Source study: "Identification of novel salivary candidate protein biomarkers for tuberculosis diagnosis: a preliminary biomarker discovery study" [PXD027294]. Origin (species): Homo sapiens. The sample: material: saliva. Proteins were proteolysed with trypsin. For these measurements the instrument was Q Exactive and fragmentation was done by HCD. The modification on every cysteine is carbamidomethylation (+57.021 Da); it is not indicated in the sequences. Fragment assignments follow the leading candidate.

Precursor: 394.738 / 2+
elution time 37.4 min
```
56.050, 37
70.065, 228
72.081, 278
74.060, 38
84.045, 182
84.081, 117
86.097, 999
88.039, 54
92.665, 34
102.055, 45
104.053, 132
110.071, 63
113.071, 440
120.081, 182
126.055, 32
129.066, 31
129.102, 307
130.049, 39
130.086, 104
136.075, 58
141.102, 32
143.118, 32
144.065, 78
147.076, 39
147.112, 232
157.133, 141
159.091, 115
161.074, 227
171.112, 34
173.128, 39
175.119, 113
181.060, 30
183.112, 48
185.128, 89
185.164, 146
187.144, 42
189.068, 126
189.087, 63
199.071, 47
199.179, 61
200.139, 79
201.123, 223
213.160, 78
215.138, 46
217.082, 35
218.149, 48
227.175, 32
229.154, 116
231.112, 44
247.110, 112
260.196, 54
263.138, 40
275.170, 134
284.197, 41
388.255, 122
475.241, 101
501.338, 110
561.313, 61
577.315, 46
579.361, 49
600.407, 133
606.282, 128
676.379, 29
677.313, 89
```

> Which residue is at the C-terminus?
Lysine (K)

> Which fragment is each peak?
[(147.11, "y1 +K"), (218.15, "y2 +A"), (275.17, "y3 +G"), (388.26, "y4 +L"), (501.34, "y5 +L"), (600.41, "y6 +V"), (189.07, "b2 +GM"), (129.10, "y1-H2O"), (130.09, "y1-NH3"), (200.14, "y2-H2O"), (201.12, "y2-NH3"), (161.07, "a2"), (129.07, "int. GA"), (143.12, "int. LG-CO"), (171.11, "int. LG"), (185.16, "int. VL-CO"), (199.18, "int. LL-CO"), (213.16, "int. VL"), (227.18, "int. LL"), (284.20, "int. LLG"), (72.08, "immonium V"), (84.08, "immonium K-NH3"), (86.10, "immonium L/I"), (104.05, "immonium M")]

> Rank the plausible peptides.
GMVLLGAK
Match confidence: secure
Not ruled out: none found

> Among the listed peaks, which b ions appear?
b2.

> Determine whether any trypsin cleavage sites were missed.
No, none.

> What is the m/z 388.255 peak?
The ion y4 accounts for m/z 388.255: the last 4 residues (LGAK), charge 1+.

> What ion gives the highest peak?
That's immonium L/I at m/z 86.097, in other words the immonium ion of leucine or isoleucine.